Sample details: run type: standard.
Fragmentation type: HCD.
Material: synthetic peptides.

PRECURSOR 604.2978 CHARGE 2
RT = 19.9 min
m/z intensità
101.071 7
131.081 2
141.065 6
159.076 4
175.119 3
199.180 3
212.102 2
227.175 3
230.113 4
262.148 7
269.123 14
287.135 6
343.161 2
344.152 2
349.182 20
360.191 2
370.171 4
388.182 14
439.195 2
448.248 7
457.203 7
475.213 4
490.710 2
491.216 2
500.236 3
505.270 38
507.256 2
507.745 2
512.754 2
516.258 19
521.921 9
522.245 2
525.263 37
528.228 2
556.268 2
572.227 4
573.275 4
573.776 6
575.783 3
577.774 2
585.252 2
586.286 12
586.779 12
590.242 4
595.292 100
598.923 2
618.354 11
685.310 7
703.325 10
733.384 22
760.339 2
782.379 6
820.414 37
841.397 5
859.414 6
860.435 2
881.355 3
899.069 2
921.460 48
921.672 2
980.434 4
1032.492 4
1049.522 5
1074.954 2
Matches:
* GTQTSDIGVSSR, almost certain, 99%
Molecular formula: C47H82N16O21
Monoisotopic mass: 1206.5840 Da
Matched intensity: 82%
Cleavages seen: 11 of 11
Order taken from the database: none
Peak assignments: 101.071 imm Q | 131.081 a2+ | 141.065 b2-H2O+ | 159.076 b2+ | 175.119 y1+ | 212.102 TQ-H2O internal | 230.113 TQ internal | 262.148 y2+ | 269.123 b3-H2O+ | 287.135 b3+ | 349.182 y3+ | 370.171 b4-H2O+ | 388.182 b4+ | 448.248 y4+ | 457.203 b5-H2O+ | 475.213 b5+ | 505.270 y5+ | 516.258 y10-H2O++ | 525.263 y10++ | 572.227 b6-H2O+ | 575.783 y11++ | 590.242 b6+ | 595.292 precursor-H2O++ | 618.354 y6+ | 685.310 b7-H2O+ | 703.325 b7+ | 733.384 y7+ | 760.339 b8+ | 820.414 y8+ | 841.397 b9-H2O+ | 859.414 b9+ | 921.460 y9+ | 1032.492 y10-NH3+ | 1049.522 y10+